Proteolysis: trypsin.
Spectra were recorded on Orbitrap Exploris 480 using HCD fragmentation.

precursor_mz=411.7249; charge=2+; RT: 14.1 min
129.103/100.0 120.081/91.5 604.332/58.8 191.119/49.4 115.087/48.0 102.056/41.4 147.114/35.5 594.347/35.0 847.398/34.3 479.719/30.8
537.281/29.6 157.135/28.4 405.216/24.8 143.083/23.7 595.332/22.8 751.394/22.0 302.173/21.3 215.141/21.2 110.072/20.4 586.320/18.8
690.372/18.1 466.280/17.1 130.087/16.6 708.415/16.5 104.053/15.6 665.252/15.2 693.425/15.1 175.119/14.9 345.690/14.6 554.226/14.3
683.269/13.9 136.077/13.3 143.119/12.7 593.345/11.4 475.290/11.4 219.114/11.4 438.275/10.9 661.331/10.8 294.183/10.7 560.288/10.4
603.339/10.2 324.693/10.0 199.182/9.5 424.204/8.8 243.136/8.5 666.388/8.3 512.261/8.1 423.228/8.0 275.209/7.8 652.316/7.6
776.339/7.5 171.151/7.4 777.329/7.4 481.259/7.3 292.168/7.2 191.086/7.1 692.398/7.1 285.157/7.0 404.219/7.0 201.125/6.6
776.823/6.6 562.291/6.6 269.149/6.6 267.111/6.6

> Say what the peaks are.
147.114 is y1+; 475.290 is y4+; 604.332 is y5+; 219.114 is b2+; 129.103 is y1-H2O+; 130.087 is y1-NH3+; 586.320 is y5-H2O+; 191.119 is a2+; 102.056 is Imm-E; 120.081 is Imm-F

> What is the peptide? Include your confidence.
AFEQSIK
Confidence: probable, 95%
Competing matches: none
Probable second peptide in the scan: AAIEGETHEFK, charge 3, m/z 411.21; its peaks: 143.083 is b2+; 294.183 is y2+; 423.228 is y3+; 560.288 is y4+; 661.331 is y5+; 847.398 is y7+